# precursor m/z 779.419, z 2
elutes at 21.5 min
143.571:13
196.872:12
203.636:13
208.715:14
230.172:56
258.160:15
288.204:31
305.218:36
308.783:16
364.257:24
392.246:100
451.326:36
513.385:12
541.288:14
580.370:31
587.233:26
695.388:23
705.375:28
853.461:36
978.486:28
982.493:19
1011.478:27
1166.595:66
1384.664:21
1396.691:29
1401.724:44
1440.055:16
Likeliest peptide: (+304.21)-SPSEGTDEK(+304.21) - confident, 99%
PTMs: a TMTpro tag on the N-terminus and a TMTpro tag on K9
Monoisotopic mass: 1556.8179 Da
Backbone bonds with an ion: 6 of 8
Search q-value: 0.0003
From protein: PH and SEC7 domain-containing protein 3 (Psd3, Q2PFD7)
Position in protein: 737-745
Precursor neutral mass: 1556.823 Da
Residues the ladder does not order: P2-S3, G5-T6
Annotated peaks:
m/z 392.246: b1+
m/z 1166.595: y8+
m/z 451.326: y1+
m/z 853.461: y5+
m/z 580.370: y2+
m/z 705.375: b4+
m/z 978.486: b7+
m/z 587.233: int PSEGTD
m/z 364.257: a1+
m/z 695.388: y3+
m/z 982.493: y6+

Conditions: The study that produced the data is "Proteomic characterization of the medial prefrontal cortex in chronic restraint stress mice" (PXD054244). The sample was sourced from Mus musculus. Digestion of the proteins employed trypsin. Instrument = Orbitrap Fusion Lumos.